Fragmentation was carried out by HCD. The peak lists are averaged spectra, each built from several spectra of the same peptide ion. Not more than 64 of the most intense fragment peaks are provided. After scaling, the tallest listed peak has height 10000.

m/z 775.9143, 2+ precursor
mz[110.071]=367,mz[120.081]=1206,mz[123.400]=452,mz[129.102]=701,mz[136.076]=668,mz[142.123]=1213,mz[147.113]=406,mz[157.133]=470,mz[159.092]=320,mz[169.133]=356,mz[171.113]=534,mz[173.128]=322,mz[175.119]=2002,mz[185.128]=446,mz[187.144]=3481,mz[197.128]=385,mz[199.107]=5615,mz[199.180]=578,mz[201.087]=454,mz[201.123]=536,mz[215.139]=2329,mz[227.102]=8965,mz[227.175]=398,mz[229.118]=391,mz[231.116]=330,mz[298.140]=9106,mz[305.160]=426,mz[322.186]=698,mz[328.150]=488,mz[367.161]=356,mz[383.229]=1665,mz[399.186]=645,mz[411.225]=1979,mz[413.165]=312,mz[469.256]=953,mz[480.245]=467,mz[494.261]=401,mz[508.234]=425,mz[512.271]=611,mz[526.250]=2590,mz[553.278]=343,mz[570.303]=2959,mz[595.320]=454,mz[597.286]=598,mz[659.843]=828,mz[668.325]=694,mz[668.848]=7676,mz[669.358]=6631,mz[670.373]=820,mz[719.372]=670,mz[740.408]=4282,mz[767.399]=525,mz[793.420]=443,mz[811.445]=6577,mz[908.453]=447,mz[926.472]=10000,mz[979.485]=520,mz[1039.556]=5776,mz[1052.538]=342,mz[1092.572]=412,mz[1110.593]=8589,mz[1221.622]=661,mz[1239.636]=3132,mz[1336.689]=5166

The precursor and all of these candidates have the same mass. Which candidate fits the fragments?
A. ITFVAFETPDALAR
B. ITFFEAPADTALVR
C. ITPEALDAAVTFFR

Answer C: ITPEALDAAVTFFR. Match counts for b and y ions: 6 for A, 6 for B and 13 for C.

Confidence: 99%
Peak labels: 175.119 is y1 +R | 322.186 is y2 +F | 469.256 is y3 +F | 570.303 is y4 +T | 926.472 is y8 | 1039.556 is y9 +L | 1110.593 is y10 +A | 1239.636 is y11 +E | 1336.689 is y12 +P | 668.848 is y12++ | 719.372 is y13++ +T | 215.139 is b2 +IT | 512.271 is b5 +PEA | 305.160 is y2-NH3 | 553.278 is y4-NH3 | 1221.622 is y11-H2O | 659.843 is y12-H2O++ | 197.128 is b2-H2O | 494.261 is b5-H2O | 187.144 is a2 | 767.399 is p-NH3++ | 157.133 is int. AL-CO | 171.113 is int. AV | 173.128 is int. VT-CO | 185.128 is int. AL | 199.107 is int. TP | 201.087 is int. EA | 201.123 is int. VT | 227.102 is int. PE | 229.118 is int. LD | 298.140 is int. PEA | 328.150 is int. TPE | 399.186 is int. TPEA | 411.225 is int. PEAL | 526.250 is int. PEALD | 597.286 is int. PEALDA | 120.081 is Imm-F | 669.358 is y12++ M+1